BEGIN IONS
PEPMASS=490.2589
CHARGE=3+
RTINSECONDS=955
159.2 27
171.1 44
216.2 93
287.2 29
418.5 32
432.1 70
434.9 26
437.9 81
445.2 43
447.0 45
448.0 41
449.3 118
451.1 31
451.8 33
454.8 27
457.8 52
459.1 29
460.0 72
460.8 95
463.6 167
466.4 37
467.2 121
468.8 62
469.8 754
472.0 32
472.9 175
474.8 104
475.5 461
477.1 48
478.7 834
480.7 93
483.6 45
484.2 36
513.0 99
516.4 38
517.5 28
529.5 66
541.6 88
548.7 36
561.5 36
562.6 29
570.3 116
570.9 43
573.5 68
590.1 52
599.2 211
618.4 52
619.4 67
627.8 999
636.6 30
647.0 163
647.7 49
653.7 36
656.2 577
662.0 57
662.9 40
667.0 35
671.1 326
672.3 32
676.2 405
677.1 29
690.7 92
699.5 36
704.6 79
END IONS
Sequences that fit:
1. ASNDRPPGTGGVK[+57.0215]R (confidence 55%)
2. ASND[+57.0215]RPPGTGGVKR (confidence 10%)
Fragment annotation, assuming the first: 159.2 (b2); 437.9 (y12³⁺); 463.6 (y9²⁺); 516.4 (y4); 541.6 (y10²⁺); 599.2 (y11²⁺); 647.0 (y12-H2O²⁺); 656.2 (y12²⁺)

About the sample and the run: In terms of species, the sample is from Mus musculus. Conditions of this sample: strain: C57BL/6J; material: soleus muscle; treatment: hypergravity. Proteins were subjected to digestion with trypsin. Instrument = LTQ Orbitrap Elite. The fragment scans are low resolution (about ±0.5 m/z).